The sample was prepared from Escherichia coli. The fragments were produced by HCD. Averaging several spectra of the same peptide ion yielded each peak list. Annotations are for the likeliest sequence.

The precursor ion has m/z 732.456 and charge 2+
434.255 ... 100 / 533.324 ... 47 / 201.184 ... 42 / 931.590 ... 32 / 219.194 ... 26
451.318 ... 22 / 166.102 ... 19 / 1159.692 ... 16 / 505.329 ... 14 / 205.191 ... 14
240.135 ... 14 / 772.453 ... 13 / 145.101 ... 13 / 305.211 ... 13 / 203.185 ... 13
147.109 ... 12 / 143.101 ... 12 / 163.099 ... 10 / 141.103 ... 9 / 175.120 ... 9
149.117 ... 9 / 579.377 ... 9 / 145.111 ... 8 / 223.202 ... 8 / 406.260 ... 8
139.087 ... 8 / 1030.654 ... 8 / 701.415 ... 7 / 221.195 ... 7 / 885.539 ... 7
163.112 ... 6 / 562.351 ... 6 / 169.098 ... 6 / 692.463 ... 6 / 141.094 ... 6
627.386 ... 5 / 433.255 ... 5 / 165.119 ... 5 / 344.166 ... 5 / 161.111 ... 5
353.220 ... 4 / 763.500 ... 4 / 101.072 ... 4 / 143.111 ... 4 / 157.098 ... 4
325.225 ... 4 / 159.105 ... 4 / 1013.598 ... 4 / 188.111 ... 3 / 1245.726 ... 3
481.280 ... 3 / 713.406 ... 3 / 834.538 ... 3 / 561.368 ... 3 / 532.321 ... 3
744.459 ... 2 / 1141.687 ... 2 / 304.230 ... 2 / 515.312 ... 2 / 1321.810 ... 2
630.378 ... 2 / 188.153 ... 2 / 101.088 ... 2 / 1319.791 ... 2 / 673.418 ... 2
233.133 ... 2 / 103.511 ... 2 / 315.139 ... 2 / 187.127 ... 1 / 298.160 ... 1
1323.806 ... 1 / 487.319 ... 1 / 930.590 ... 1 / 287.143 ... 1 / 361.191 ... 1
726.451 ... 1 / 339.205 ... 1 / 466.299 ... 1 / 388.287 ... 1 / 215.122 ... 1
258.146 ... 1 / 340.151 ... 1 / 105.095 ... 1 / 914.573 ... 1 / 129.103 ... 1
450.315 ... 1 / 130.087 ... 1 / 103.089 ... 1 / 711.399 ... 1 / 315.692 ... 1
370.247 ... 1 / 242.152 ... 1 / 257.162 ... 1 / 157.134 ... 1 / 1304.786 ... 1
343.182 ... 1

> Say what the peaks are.
451.318  y1 +K(itraq8)
579.377  y2 +Q
692.463  y3 +I
763.500  y4 +A
834.538  y5 +A
931.590  y6 +P
466.299  y6(2+)
1030.654  y7 +V
434.255  b1 +(itraq8)-E
533.324  b2 +V
630.378  b3 +P
701.415  b4 +A
772.453  b5 +A
885.539  b6 +I
1013.598  b7 +Q
561.368  y2-H2O
562.351  y2-NH3
914.573  y6-NH3
515.312  b2-H2O
406.260  a1
505.329  a2
673.418  a4
744.459  a5
141.103  internal PA-CO
169.098  internal PA
240.135  internal PAA
242.152  internal IQ
339.205  internal VPAA
353.220  internal PAAI
481.280  internal PAAIQ
101.072  immonium Q
305.211  tag ion

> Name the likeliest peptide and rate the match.
(itraq8)-EVPAAIQK(itraq8)
Reliability: high